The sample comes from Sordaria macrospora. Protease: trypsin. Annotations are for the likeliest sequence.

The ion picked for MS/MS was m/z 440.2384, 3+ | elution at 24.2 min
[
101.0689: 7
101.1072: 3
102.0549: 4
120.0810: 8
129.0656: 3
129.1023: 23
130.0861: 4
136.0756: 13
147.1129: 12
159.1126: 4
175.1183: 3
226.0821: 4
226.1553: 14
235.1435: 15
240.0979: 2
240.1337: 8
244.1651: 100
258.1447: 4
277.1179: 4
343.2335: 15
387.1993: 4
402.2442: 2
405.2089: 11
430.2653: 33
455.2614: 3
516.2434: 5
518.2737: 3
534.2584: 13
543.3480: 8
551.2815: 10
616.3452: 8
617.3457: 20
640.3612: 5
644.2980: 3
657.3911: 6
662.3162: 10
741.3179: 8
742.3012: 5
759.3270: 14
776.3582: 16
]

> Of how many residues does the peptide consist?
Number of residues: 11.

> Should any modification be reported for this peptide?
No, there is none to report.

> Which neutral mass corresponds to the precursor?
Computed: 1317.693 Da. Method: (m/z − 1.00728) × 3.

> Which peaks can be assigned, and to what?
147.1129 y1 +K | 244.1651 y2 +P | 343.2335 y3 +V | 430.2653 y4 +S | 543.3480 y5 +L | 657.3911 y6 +N | 258.1447 b2 +KE | 405.2089 b3 +F | 534.2584 b4 +E | 662.3162 b5 +Q | 776.3582 b6 +N | 129.1023 y1-H2O | 130.0861 y1-NH3 | 226.1553 y2-H2O | 640.3612 y6-NH3 | 240.1337 b2-H2O | 387.1993 b3-H2O | 516.2434 b4-H2O | 644.2980 b5-H2O | 759.3270 b6-NH3 | 101.1072 a1 | 277.1179 int EF | 102.0549 imm E | 120.0810 imm F

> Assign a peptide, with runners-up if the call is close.
1) KEFEQNLSVPK, 99%

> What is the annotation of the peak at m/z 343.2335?
Peak m/z 343.2335 -> y3: the last 3 residues (VPK), charge 1+.

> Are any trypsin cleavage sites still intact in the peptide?
1, namely after K1.